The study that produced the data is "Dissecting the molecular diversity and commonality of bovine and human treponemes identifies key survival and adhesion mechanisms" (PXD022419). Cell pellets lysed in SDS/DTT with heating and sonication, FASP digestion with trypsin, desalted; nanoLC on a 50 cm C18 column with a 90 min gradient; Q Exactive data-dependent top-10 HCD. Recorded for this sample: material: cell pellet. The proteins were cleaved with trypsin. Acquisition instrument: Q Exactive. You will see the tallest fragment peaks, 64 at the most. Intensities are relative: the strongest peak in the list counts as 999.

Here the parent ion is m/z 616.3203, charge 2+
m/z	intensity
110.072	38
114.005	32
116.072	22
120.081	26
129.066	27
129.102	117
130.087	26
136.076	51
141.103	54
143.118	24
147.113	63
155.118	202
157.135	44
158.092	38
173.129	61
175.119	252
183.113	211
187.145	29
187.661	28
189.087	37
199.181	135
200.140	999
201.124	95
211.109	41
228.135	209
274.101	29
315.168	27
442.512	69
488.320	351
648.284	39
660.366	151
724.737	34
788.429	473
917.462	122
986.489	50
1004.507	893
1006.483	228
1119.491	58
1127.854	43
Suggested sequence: NISEGAGDLTVR [very strong]
Chemical formula: C50H86N16O20
Calculated mass: 1230.6204 Da
Explained intensity: 74%
Bonds covered: 6 of 11
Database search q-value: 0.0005
Measured neutral mass: 1230.626 Da
Stretches of unproven order: N1-I2, G5-A6, G7-D8, L9-V11
Marked peaks: 175.119 = y1 | 488.320 = y4 | 660.366 = y6 | 788.429 = y8 | 917.462 = y9 | 1004.507 = y10 | 228.135 = b2 | 315.168 = b3 | 158.092 = y1-NH3 | 986.489 = y10-H2O | 211.109 = b2-NH3 | 200.140 = a2 | 129.066 = internal GA | 173.129 = internal IS-CO | 183.113 = internal IS-H2O | 201.124 = internal IS | 274.101 = internal SEG